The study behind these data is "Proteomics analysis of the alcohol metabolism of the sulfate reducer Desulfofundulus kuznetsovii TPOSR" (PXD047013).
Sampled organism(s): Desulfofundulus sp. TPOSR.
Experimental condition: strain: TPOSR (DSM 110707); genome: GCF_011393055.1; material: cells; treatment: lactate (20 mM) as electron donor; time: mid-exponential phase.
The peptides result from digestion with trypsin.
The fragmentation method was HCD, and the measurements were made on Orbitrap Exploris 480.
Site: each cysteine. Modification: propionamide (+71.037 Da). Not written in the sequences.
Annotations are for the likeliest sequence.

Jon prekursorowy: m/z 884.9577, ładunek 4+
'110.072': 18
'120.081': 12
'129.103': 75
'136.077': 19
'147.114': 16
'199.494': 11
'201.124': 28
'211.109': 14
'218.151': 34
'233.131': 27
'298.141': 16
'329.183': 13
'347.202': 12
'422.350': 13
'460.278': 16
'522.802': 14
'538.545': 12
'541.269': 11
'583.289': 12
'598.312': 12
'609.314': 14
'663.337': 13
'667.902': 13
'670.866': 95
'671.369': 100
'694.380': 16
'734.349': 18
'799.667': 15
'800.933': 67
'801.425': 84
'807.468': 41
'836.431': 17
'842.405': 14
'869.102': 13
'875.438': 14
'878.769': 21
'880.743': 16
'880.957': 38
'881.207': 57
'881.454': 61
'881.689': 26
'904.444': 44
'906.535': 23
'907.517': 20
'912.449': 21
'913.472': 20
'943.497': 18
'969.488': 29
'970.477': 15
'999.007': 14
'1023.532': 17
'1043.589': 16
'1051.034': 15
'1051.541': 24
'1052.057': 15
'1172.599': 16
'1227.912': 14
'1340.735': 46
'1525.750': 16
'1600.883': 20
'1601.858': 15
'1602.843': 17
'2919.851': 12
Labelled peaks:
110.072: H immonium
120.081: F immonium
129.103: y_1-H2O
136.077: Y immonium
147.114: y_1
201.124: a_2
211.109: b_2-H2O
218.151: y_2
298.141: int PAE
329.183: y_3-H2O
460.278: y_4
598.312: b_10^2
670.866: y_12^2
671.369: y_12^2 iso1
694.380: y_6
734.349: b_6
800.933: y_14^2
807.468: y_7
875.438: b_15-NH3^2
904.444: b_8
906.535: y_8
912.449: b_16^2
1043.589: y_9
1340.735: y_12
Peptide matches:
1. EVDKFN[+0.9840]GLKYELSQNGLPYPAEHVLAYLEAK, 0.45
2. EVDKFNGLKYELSQN[+0.9840]GLPYPAEHVLAYLEAK, 0.40
Precursor neutral mass: 3535.802 Da